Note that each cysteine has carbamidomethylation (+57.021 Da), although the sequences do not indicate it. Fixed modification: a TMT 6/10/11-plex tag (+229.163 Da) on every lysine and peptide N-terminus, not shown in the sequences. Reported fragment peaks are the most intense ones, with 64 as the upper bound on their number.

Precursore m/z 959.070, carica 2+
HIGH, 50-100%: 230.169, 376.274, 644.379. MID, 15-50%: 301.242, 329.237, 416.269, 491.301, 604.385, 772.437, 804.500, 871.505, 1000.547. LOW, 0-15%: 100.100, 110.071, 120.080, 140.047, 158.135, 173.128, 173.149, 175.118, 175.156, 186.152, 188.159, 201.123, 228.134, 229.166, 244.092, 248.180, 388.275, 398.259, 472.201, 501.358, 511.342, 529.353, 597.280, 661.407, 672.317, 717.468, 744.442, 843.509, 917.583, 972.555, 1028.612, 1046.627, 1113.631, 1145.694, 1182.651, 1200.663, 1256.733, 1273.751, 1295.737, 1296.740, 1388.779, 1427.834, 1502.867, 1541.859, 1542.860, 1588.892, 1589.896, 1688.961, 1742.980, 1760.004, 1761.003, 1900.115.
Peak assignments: y1 at 376.274; y2 at 491.301; y3 at 604.385; y4 at 717.468; y5 at 804.500; y6 at 917.583; y7 at 1046.627; y8 at 1145.694; y9 at 1273.751; y10 at 1388.779; y12 at 1588.892; b1 at 329.237; b2 at 416.269; b3 at 529.353; b4 at 644.379; b5 at 772.437; b6 at 871.505; b7 at 1000.547; b8 at 1113.631; b9 at 1200.663; b12 at 1541.859; y7-H2O at 1028.612; y9-NH3 at 1256.733; b2-H2O at 398.259; b3-H2O at 511.342; b9-H2O at 1182.651; b10-H2O at 1295.737; a1 at 301.242; a2 at 388.275; a3 at 501.358; a5 at 744.442; a6 at 843.509; a7 at 972.555; internal-SI-CO at 173.128; internal-SI at 201.123; internal-QV at 228.134; internal-DQ at 244.092; internal-DQVE at 472.201; whole tag at 230.169
Top candidate: VSIDQVELSIIDK (99%)
PTMs: only the fixed ones
Elemental formula: C80[13C]8H151N17[15N]2O27
Monoisotopic mass: 1916.1236 Da
Share of listed intensity explained: 83%
Bond coverage: 12 of 12
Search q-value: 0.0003
Source protein: Dolichyl-diphosphooligosaccharide--protein glycosyltransferase subunit 2 (NEMVEDRAFT_v1g245416, A7SI16)
Taxon: Nematostella vectensis
Measured neutral mass: 1916.125 Da
Order not fixed by the main ion series: none

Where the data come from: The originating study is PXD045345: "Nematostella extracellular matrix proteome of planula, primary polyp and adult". Taxon: Nematostella vectensis. The enzyme used for digestion was trypsin. The peptides were measured on Q Exactive.